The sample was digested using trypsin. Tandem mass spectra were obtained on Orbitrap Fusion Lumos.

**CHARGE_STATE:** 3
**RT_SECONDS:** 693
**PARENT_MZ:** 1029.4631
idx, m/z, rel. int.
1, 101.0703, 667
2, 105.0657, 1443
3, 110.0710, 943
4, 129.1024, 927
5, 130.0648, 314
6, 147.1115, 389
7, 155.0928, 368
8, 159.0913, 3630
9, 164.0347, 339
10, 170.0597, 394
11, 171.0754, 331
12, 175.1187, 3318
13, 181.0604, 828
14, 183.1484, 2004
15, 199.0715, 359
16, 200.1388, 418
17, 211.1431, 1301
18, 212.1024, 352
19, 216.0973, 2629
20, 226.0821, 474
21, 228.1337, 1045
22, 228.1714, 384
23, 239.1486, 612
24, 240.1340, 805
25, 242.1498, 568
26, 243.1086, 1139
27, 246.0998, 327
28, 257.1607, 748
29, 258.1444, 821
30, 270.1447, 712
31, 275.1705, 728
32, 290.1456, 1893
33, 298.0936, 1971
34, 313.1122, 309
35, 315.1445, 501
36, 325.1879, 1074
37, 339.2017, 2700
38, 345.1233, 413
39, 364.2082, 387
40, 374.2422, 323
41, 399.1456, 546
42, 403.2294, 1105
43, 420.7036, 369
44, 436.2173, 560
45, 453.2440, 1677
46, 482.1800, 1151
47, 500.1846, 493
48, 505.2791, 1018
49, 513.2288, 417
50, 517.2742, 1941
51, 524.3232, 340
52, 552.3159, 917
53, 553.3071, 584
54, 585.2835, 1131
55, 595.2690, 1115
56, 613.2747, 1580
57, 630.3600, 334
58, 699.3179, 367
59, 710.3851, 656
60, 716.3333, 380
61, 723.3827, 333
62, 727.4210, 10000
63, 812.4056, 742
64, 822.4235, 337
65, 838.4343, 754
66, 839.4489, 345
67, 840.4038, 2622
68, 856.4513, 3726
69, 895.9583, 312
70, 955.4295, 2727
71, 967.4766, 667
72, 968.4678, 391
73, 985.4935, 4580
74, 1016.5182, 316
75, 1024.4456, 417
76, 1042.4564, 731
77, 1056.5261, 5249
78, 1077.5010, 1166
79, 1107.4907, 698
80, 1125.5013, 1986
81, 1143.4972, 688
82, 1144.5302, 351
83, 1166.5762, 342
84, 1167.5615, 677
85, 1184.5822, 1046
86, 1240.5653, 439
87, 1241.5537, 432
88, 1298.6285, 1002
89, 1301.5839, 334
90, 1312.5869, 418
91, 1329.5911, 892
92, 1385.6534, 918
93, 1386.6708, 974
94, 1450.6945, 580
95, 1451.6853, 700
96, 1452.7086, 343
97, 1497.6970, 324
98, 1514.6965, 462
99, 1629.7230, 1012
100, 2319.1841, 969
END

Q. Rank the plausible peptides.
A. HC[Carbamidomethyl]TTINIDSTWQDESNQAEEPLNIDR
Probability: 0.99

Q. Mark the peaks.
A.
  175.1187 y(1)
  290.1456 y(2)
  403.2294 y(3)
  517.2742 y(4)
  630.3600 y(5)
  727.4210 y(6)
  364.2082 y(6)²⁺
  856.4513 y(7)
  985.4935 y(8)
  1056.5261 y(9)
  1184.5822 y(10)
  1298.6285 y(11)
  1385.6534 y(12)
  1514.6965 y(13)
  1629.7230 y(14)
  298.0936 b(2)
  399.1456 b(3)
  500.1846 b(4)
  613.2747 b(5)
  840.4038 b(7)
  420.7036 b(7)²⁺
  955.4295 b(8)
  1042.4564 b(9)
  1143.4972 b(10)
  1329.5911 b(11)
  710.3851 y(6)-NH3
  838.4343 y(7)-H2O
  967.4766 y(8)-H2O
  968.4678 y(8)-NH3
  1166.5762 y(10)-H2O
  1167.5615 y(10)-NH3
  1497.6970 y(13)-NH3
  482.1800 b(4)-H2O
  595.2690 b(5)-H2O
  1024.4456 b(9)-H2O
  513.2288 b(9)-NH3²⁺
  1125.5013 b(10)-H2O
  1312.5869 b(11)-NH3
  585.2835 a(5)
  812.4056 a(7)
  1301.5839 a(11)
  183.1484 internal PL-CO
  200.1388 internal IN-CO
  211.1431 internal PL
  228.1337 internal IN
  243.1086 internal NQ
  315.1445 internal WQ
  325.1879 internal PLN
  101.0703 imm Q
  110.0710 imm H
  159.0913 imm W

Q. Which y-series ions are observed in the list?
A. y1, y2, y3, y4, y5, y6, y7, y8, y9, y10, y11, y12, y13 and y14.